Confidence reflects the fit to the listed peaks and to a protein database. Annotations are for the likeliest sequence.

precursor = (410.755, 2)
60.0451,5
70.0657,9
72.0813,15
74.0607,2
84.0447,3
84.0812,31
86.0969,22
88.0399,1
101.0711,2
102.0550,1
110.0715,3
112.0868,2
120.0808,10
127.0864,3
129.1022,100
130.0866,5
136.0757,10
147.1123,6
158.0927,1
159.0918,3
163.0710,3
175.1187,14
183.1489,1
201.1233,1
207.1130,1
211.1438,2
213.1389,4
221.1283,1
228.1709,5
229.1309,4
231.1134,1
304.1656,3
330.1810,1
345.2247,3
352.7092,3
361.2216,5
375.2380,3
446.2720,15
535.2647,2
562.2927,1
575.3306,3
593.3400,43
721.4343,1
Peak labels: y1 +R at 175.1187; y3 +VA at 345.2247; y4 +T at 446.2720; y5 +F at 593.3400; y6 +K at 721.4343; y6++ at 361.2216; b2 +VK at 228.1709; b3 +F at 375.2380; y1-NH3 at 158.0927; y2-NH3 at 229.1309; y5-H2O at 575.3306; y6-NH3++ at 352.7092; b2-NH3 at 211.1438; imm. V at 72.0813; imm. T at 74.0607; imm. K-NH3 at 84.0812; imm. R-NH3 at 112.0868; imm. F at 120.0808
Best match: VKFTVAR
Reliability: 99%
Modifications: none
Elemental formula: C38H65N11O9
Theoretical neutral mass: 819.4967 Da
Share of listed intensity explained: 46%
Bonds covered: 5 of 6
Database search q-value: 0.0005
Organism: Dreissena polymorpha
Precursor neutral mass: 819.495 Da

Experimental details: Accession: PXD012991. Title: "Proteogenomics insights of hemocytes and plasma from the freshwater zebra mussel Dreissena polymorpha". Origin (species): Dreissena polymorpha. Enzyme used for proteolysis: trypsin. Measured on Q Exactive.